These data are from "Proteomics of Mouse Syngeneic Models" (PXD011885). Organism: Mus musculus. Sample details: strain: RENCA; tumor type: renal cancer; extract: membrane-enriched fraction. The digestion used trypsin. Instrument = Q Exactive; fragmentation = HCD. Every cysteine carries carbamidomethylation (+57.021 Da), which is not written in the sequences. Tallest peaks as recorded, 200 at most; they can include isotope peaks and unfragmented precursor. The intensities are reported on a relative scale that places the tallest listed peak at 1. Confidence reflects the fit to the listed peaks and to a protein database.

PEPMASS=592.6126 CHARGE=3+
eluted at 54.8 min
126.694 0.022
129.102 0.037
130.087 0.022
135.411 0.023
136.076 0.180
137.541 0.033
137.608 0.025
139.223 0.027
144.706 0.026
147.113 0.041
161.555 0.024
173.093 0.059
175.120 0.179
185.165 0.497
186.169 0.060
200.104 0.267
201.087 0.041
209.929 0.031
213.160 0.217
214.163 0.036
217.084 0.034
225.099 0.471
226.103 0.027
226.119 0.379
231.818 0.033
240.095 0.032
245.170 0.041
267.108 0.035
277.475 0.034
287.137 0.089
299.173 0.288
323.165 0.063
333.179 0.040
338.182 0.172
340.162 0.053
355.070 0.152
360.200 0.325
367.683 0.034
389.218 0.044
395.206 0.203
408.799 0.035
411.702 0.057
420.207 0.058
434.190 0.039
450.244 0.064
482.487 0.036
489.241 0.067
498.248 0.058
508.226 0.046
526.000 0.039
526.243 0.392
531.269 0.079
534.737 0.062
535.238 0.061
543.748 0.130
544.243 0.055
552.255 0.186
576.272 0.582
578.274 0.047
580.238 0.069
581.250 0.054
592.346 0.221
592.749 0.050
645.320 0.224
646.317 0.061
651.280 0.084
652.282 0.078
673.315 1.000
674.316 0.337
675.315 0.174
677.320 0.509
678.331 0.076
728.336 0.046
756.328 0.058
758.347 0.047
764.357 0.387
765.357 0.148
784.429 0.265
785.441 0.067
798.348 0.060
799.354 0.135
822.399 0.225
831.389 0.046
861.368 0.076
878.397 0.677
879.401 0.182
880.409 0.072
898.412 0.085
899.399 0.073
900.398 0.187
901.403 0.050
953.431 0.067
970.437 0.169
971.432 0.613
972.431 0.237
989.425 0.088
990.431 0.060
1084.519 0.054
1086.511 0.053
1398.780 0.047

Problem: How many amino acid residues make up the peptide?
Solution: 16 amino acid residues.

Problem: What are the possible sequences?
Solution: SHLGMFPQNSTSEANR
Posterior probability: 99%
Also possible: none found

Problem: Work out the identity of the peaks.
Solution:
m/z 673.315: b6
m/z 878.397: y8
m/z 576.272: y5
m/z 677.320: y6
m/z 225.099: b2
m/z 526.243: b5
m/z 764.357: y7
m/z 226.119: int PQ
m/z 674.316: b6+i
m/z 360.200: y3
m/z 645.320: a6
m/z 395.206: b4
m/z 552.255: y10^2
m/z 879.401: y8+i
m/z 175.120: y1
m/z 675.315: b6+2i
m/z 338.182: b3
m/z 765.357: y7+i
m/z 543.748: y10-17^2
m/z 989.425: y9-17
m/z 898.412: b8
m/z 861.368: y8-17
m/z 880.409: y8+2i
m/z 489.241: y4
m/z 646.317: a6+i
m/z 990.431: y9-17+i
m/z 173.093: int EA-28
m/z 498.248: a5
m/z 340.162: int PQN
m/z 508.226: b5-18
m/z 201.087: int EA
m/z 217.084: int SE
m/z 226.103: b2+i

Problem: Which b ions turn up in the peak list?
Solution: b2, b3, b4, b5, b6 and b8.

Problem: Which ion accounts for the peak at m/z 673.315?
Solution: The peak at m/z 673.315 is the ion b6, which here means the first 6 residues (SHLGMF), charge 1+.

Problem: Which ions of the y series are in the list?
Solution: y1, y3, y4, y5, y6, y7, y8 and y10.